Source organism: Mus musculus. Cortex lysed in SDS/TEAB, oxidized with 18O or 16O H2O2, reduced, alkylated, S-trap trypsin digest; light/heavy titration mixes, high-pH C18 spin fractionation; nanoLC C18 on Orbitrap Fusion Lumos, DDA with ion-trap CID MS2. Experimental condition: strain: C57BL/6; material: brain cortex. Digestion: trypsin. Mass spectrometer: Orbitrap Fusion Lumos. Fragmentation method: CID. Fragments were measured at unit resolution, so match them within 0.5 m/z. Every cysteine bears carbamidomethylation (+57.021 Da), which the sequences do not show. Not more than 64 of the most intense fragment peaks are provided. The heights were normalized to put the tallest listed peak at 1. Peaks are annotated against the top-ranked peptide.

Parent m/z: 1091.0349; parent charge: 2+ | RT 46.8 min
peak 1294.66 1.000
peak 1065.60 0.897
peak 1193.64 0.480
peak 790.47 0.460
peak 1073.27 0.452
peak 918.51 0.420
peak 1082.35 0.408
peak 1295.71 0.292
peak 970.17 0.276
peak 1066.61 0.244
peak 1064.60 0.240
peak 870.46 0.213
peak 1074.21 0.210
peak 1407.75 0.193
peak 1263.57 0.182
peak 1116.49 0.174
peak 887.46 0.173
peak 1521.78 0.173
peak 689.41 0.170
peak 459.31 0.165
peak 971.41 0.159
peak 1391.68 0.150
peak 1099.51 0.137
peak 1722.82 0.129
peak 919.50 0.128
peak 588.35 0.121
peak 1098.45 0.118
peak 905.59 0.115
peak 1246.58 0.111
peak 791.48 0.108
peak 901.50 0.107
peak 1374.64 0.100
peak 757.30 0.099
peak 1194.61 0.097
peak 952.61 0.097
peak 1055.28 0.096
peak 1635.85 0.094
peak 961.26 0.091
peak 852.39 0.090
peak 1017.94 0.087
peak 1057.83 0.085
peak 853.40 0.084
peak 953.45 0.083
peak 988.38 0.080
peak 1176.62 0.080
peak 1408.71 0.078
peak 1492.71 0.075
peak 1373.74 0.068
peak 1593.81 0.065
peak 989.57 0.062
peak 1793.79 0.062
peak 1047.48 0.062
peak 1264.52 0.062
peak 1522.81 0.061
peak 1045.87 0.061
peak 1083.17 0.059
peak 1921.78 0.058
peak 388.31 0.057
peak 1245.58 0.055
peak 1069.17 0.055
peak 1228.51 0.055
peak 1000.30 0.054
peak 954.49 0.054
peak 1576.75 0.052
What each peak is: 388.31: y3+, 459.31: y4+ or b4+, 588.35: y5+, 689.41: y6+, 757.30: b7-NH3+, 790.47: y7+, 791.48: y7+ iso1, 870.46: b8-NH3+, 887.46: b8+, 901.50: y8-NH3+, 905.59: y16++, 918.51: y8+, 919.50: y8+ iso1, 970.17: y17++, 988.38: b9+, 989.57: b9+ iso1, 1047.48: y9-H2O+, 1065.60: y9+, 1066.61: y9+ iso1, 1082.35: prec-H2O++, 1098.45: b10-H2O+, 1099.51: b10-NH3+, 1116.49: b10+, 1176.62: y10-NH3+, 1193.64: y10+, 1194.61: y10+ iso1, 1245.58: b11-H2O+, 1246.58: b11-NH3+, 1263.57: b11+, 1264.52: b11+ iso1, 1294.66: y11+, 1295.71: y11+ iso1, 1373.74: b12-H2O+, 1374.64: b12-NH3+, 1391.68: b12+, 1407.75: y12+, 1408.71: y12+ iso1, 1492.71: b13+, 1521.78: y13+, 1522.81: y13+ iso1, 1576.75: b14-NH3+, 1593.81: b14+, 1635.85: y14+, 1722.82: b15+ or y15+, 1793.79: b16+, 1921.78: b17+
Sequence: LEESSNNLTQFQTTEAQLK (confidence 99%)
Mods: none
Elemental formula: C92H149N25O36
Monoisotopic mass: 2180.0597 Da
Precursor mass error: -2.0 ppm
Bond coverage: 14 of 18
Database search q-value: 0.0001
Source protein: Dystonin (Dst, Q91ZU6)
Taxon: Mus musculus
Order not fixed by the main ion series: L1-E2, E15-A16, L18-K19